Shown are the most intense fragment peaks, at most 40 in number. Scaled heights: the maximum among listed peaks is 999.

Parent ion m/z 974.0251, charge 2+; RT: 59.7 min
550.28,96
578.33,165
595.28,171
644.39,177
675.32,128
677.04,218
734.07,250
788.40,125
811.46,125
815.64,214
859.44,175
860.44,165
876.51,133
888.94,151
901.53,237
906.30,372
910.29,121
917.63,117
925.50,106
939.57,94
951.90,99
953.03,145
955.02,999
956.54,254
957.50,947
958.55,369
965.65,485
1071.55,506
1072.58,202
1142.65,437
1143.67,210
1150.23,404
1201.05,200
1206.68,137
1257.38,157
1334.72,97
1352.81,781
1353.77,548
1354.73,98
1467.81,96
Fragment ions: {"y5": 644.39, "y7": 860.44, "y8": 957.50, "y9": 1071.55, "y10": 1142.65, "y12": 1352.81, "y12^2": 677.04, "y13^2": 734.07, "y14^2": 815.64, "y15^2": 888.94, "y16^2": 917.63, "b5": 595.28, "b8": 876.51, "y8-H2O": 939.57, "y12-H2O": 1334.72, "b5-NH3": 578.33, "b6-NH3": 675.32, "b7-NH3": 788.40, "b8-NH3": 859.44, "y8 M+1": 958.55, "y9 M+1": 1072.58, "y10 M+1": 1143.67, "y12 M+1": 1353.77}
What it could be:
#1 LGFYNPIANPSELRIDK 99%
Mods: none
Theoretical neutral mass: 1946.0262 Da
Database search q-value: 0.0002
Protein match: Small ribosomal subunit protein bS16 (rpsP, A0A1E7YRU7)
Taxon: Acidithiobacillus caldus
Neutral mass: 1946.036 Da

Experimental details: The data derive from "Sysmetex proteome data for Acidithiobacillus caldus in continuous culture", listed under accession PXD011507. Sample from Acidithiobacillus caldus. The sample: strain: DSM 8584; genome: GCF_000175575.2; setting: axenic continuous culture, 38 °C; medium: Mackintosh basal salt medium with 5 mM potassium tetrathionate, pH 2.0. Protein cleavage by trypsin. Instrument: LTQ Orbitrap Elite (fragmentation by CID). Fragment m/z values are accurate only to about 0.5.